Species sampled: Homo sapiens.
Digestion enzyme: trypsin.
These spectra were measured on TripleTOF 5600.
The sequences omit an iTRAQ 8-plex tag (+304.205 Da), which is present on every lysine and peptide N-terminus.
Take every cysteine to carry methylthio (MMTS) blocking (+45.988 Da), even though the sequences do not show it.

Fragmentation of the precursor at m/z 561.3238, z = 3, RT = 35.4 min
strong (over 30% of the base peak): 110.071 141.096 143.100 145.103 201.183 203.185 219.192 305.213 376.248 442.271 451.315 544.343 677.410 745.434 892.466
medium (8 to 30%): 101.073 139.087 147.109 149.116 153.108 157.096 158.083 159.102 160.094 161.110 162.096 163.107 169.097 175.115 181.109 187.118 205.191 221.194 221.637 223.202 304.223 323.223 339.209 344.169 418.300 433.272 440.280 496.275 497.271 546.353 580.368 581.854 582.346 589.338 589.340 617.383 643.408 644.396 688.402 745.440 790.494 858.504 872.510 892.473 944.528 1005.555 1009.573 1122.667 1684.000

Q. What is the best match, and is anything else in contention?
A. HFVGM(+15.99)LPEK [very high, 99%]

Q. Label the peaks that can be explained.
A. 110.071 (imm(H)), 221.637 (b1++), 305.213 (intact tag), 339.209 (y3++), 442.271 (b1+), 451.315 (y1+), 580.368 (y2+), 589.340 (b2+), 677.410 (y3+), 688.402 (b3+), 745.434 (b4+), 790.494 (y4+), 892.466 (b5+), 1005.555 (b6+)

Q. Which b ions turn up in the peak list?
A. b1, b2, b3, b4, b5 and b6.

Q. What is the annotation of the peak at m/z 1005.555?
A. You are looking at b6+ at m/z 1005.555, which corresponds to the first 6 residues (HFVGML), charge 1+.